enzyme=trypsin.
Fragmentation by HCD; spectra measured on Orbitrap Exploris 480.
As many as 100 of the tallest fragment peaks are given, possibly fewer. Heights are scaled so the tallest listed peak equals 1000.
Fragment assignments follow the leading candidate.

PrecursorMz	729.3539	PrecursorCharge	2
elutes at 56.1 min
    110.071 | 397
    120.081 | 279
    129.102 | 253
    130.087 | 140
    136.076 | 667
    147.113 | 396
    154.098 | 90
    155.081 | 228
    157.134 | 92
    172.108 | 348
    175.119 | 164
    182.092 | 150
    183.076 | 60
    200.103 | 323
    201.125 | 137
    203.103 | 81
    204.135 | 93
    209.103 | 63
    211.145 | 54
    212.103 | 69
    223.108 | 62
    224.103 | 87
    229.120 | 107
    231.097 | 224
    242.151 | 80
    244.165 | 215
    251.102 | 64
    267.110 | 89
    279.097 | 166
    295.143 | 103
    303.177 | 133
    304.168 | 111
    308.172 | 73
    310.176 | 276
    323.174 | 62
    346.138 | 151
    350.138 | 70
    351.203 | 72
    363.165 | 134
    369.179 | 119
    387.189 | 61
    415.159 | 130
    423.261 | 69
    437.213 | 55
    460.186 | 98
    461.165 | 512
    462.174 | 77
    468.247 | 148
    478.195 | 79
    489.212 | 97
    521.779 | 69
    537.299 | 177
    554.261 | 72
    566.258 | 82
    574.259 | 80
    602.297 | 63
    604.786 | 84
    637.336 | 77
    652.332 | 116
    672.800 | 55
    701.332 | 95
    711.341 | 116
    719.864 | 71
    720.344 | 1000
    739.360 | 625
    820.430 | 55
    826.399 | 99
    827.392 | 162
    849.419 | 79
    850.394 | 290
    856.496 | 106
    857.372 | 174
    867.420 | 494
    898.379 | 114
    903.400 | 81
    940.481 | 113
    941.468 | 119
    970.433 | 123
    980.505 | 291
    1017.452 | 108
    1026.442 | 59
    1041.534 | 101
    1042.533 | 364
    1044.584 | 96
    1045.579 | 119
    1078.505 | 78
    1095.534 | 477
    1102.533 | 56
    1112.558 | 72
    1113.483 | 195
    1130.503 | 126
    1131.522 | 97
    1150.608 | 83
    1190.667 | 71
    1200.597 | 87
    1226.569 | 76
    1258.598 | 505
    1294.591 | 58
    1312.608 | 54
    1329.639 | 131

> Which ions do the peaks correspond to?
147.113 [y1+ +K] | 310.176 [y2+ +Y] | 423.261 [y3+ +L] | 537.299 [y4+ +N] | 652.332 [y5+ +D] | 739.360 [y6+ +S] | 867.420 [y7+ +Q] | 980.505 [y8+ +L] | 1095.534 [y9+ +D] | 1258.598 [y10+ +Y] | 1329.639 [y11+ +A] | 200.103 [b2+ +QA] | 363.165 [b3+ +Y] | 478.195 [b4+ +D] | 129.102 [y1-H2O+] | 130.087 [y1-NH3+] | 849.419 [y7-H2O+] | 850.394 [y7-NH3+] | 1078.505 [y9-NH3+] | 1312.608 [y11-NH3+] | 182.092 [b2-H2O+] | 183.076 [b2-NH3+] | 346.138 [b3-NH3+] | 460.186 [b4-H2O+] | 461.165 [b4-NH3+] | 701.332 [b6-H2O+] | 1130.503 [b10-H2O+] | 172.108 [a2+] | 720.344 [precursor-H2O++] | 201.125 [internal DL-CO] | 229.120 [internal DL] | 242.151 [internal LQ] | 251.102 [internal YD-CO] | 279.097 [internal YD] | 136.076 [imm(Y)]

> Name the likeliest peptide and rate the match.
QAYDLQSDNLYK (confident)

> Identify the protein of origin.
Nebulin (Neb, A0A8I5ZRN3), residues 2640 to 2651 (not unique: other genes encoding it, 1).

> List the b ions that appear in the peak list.
b2, b3 and b4.

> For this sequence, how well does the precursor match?
Theoretical m/z 729.3490; mass error +6.7 ppm.